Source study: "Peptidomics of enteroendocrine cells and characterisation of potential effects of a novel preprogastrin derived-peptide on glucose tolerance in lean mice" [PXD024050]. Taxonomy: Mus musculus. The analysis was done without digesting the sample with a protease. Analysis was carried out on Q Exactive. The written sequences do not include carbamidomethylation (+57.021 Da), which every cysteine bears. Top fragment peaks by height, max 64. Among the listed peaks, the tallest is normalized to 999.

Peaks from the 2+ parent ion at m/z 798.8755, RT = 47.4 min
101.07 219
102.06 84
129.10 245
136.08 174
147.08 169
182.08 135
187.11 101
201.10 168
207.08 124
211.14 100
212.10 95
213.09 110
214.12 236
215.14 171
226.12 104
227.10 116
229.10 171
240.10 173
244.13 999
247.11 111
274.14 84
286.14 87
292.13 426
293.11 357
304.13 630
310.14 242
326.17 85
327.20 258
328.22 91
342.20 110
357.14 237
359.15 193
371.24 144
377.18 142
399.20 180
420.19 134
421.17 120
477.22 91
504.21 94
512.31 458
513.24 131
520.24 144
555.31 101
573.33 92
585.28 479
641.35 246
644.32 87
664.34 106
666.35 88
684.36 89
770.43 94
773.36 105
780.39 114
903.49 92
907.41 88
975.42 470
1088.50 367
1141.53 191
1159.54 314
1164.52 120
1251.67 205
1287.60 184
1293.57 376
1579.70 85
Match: KVDATEESDLAQQY
Certainty: very strong, 98%
Modifications: none; Molecular formula: C67H105N17O28; Share of listed intensity explained: 30%; Source protein: Protein disulfide-isomerase (P4hb, P09103); Protein positions: 83-96; Taxon: Mus musculus; Order not fixed by the main ion series: K1-E6, S8-D9
What each peak is: 182.08 (y1), 310.14 (y2), 644.32 (b6), 773.36 (b7), 975.42 (b9), 1088.50 (b10), 1159.54 (b11), 1287.60 (b12), 292.13 (y2-H2O), 293.11 (y2-NH3), 420.19 (y3-H2O), 421.17 (y3-NH3), 211.14 (b2-NH3), 326.17 (b3-NH3), 1141.53 (b11-H2O), 286.14 (internal VDA), 102.06 (immonium E), 136.08 (immonium Y)